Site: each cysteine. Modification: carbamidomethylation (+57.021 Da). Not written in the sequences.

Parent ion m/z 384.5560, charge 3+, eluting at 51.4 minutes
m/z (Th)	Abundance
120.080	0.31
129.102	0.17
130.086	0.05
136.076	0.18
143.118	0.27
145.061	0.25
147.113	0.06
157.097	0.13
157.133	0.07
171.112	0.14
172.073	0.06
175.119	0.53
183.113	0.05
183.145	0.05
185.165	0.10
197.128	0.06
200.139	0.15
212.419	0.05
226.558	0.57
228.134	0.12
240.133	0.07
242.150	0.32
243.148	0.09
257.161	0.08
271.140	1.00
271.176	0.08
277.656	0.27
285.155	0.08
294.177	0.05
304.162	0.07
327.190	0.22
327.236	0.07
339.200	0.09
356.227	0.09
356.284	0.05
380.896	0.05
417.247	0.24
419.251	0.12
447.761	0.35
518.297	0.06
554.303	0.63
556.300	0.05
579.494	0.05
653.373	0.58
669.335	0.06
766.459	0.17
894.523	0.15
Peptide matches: {"SGLGAIVHLER": "almost certain"}
Modified residues: none; Monoisotopic mass: 1150.6459 Da; Precursor error: +0.3 ppm; Bond coverage: 9 of 10; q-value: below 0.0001; Protein: Phosphoribosylformylglycinamidine synthase subunit PurL (purL, H9UD59); Position in protein: 251-261; Taxon: Fervidobacterium pennivorans; Neutral mass: 1150.646 Da
Assigned peaks: internal-GL-CO (143.118), b2 (145.061), internal-GL (171.112), y1 (175.119), internal-GLG (228.134), b3-H2O (240.133), internal-LGA (242.150), y4^2 (277.656), y2 (304.162), y5^2 (327.190), y3 (417.247), y7^2 (419.251), y8^2 (447.761), y4 (554.303), y5 (653.373), y6 (766.459), y8 (894.523)

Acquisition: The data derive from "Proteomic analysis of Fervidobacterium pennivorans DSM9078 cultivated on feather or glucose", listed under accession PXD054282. The sample was taken from Fervidobacterium pennivorans DSM 9078. Experimental condition: strain: DSM 9078; genome: CP003260. The peptides result from digestion with trypsin. The instrument was Orbitrap Exploris 480.